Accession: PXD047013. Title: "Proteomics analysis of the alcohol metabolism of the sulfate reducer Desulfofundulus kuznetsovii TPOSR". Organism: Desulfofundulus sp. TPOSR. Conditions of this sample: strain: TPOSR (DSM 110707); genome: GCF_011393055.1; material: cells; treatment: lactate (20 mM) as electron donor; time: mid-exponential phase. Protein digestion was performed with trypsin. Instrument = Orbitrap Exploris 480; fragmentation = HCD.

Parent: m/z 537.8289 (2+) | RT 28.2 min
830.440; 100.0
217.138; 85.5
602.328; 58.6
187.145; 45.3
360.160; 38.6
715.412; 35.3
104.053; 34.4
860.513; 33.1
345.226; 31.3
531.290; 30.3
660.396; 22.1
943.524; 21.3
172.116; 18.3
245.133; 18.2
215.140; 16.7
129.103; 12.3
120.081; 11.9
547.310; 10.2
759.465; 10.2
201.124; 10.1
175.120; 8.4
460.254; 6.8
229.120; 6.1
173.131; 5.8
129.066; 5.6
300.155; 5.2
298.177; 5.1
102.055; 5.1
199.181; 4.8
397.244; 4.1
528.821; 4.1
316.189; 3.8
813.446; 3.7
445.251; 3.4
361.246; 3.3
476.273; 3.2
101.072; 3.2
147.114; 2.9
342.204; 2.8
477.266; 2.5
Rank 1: TLTVIADTIK (prob. 0.65) or TLTVIADTLK (prob. 0.30)
Mass alone cannot separate the I and L versions.
Neutral mass: 1073.643 Da
Peak labels under the best match: 129.103 = y_1-H2O, 147.114 = y_1, 187.145 = a_2, 215.140 = b_2, 298.177 = b_3-H2O, 300.155 = internal IAD, 316.189 = b_3, 361.246 = y_3, 397.244 = b_4-H2O, 476.273 = y_4, 528.821 = prec-H2O^2+, 547.310 = y_5, 660.396 = y_6, 759.465 = y_7, 860.513 = y_8